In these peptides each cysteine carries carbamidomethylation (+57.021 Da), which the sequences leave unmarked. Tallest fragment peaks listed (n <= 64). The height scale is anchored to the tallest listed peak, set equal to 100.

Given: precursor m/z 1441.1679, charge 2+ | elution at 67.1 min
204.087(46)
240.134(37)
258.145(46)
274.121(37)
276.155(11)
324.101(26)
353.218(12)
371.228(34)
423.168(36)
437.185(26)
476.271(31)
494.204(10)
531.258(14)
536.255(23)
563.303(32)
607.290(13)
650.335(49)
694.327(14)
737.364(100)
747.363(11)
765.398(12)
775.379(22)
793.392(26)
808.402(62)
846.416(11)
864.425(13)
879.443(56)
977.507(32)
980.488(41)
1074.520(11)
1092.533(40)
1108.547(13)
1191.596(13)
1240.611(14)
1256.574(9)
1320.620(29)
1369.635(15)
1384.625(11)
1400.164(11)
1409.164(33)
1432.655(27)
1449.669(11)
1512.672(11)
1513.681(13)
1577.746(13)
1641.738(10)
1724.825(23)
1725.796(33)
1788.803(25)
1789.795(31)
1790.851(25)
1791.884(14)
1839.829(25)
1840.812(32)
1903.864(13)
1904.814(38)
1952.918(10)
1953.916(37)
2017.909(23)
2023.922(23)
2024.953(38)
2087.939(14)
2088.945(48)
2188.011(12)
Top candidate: EKLCYVALDFEQ[+0.9840]EM[+15.9949]QTAASSSSLEK (25%); EKLCYVALDFEQEM[+15.9949]QTAASSSSLEK picked at isotope +1 (20%); something else (55%)
The extra dalton could be deamidation or an isotope peak.
Measured neutral mass: 2880.321 Da
Interpreted peaks for the first candidate:
737.364  y7
808.402  y8
879.443  y9
650.335  y6
2088.945  y19
258.145  b2
980.488  y10
1092.533  b9
1904.814  y17
240.134  b2-H2O
274.121  int LC
423.168  int CYV
371.228  b3
1409.164  precursor-CH4SO++
563.303  y5
1840.812  y17-CH4SO
977.507  b8
1789.795  y16
476.271  y4
1320.620  y13-CH4SO
1432.655  precursor-NH3++
437.185  int LCY
793.392  b6
324.101  int CY
2017.909  y18
536.255  int LCYV
775.379  b6-H2O
694.327  b5
531.258  b4
1513.681  y14
864.425  b7
1108.547  y11
353.218  b3-H2O
2188.011  y20
765.398  a6
846.416  b7-H2O
276.155  y2
1449.669  y14-CH4SO
1074.520  b9-H2O
1384.625  y13
494.204  int CYVA

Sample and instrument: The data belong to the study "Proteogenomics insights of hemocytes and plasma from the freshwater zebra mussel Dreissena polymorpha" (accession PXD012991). Species: Dreissena polymorpha. The proteins underwent trypsin digestion. Data acquired on Q Exactive.